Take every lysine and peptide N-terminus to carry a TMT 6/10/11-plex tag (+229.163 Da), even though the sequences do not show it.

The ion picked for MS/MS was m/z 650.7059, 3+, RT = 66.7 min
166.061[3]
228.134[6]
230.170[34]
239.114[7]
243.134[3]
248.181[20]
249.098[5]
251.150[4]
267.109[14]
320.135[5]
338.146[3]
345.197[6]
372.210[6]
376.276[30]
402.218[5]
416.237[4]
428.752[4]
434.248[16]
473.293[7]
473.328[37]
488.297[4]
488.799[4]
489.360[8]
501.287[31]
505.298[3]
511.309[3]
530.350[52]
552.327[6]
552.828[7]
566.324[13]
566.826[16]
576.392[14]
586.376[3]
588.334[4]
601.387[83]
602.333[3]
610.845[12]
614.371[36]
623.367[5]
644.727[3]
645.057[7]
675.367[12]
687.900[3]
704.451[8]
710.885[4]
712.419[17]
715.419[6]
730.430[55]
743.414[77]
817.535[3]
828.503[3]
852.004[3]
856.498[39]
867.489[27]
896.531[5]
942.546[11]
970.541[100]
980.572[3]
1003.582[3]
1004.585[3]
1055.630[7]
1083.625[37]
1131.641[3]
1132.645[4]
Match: DGVIELNIHEAGPK
Est. probability: 99%
Modified residues: only the fixed ones
Molecular formula: C81[13C]8H146N20[15N]2O26
Calculated monoisotopic mass: 1949.0988 Da
Matched intensity: 82%
Bond coverage: 13 of 13
Organism: Drosophila melanogaster
Annotation: 228.134 is internal LN, 230.170 is whole tag, 239.114 is internal HE-CO, 243.134 is internal IE, 249.098 is internal HE-H2O, 251.150 is internal IH, 267.109 is internal HE, 320.135 is internal HEA-H2O, 338.146 is internal HEA, 345.197 is b1+, 376.276 is y1+, 402.218 is b2+, 434.248 is y6++, 473.293 is a3+, 473.328 is y2+, 501.287 is b3+, 530.350 is y3+, 586.376 is a4+, 601.387 is y4+, 602.333 is b9-NH3++, 610.845 is b9++, 614.371 is b4+, 675.367 is b10++, 710.885 is b11++, 712.419 is y5-H2O+, 715.419 is a5+, 730.430 is y5+, 743.414 is b5+, 828.503 is a6+, 856.498 is b6+, 867.489 is y6+, 942.546 is a7+, 970.541 is b7+, 980.572 is y7+, 1055.630 is a8+, 1083.625 is b8+

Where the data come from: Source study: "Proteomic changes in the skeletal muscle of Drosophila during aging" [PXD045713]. Organism of origin: Drosophila melanogaster. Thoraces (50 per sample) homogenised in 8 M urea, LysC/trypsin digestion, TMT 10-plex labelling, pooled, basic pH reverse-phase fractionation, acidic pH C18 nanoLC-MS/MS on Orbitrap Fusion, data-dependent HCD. Digestion of the proteins employed trypsin. Spectra from Orbitrap Fusion, fragmentation method HCD.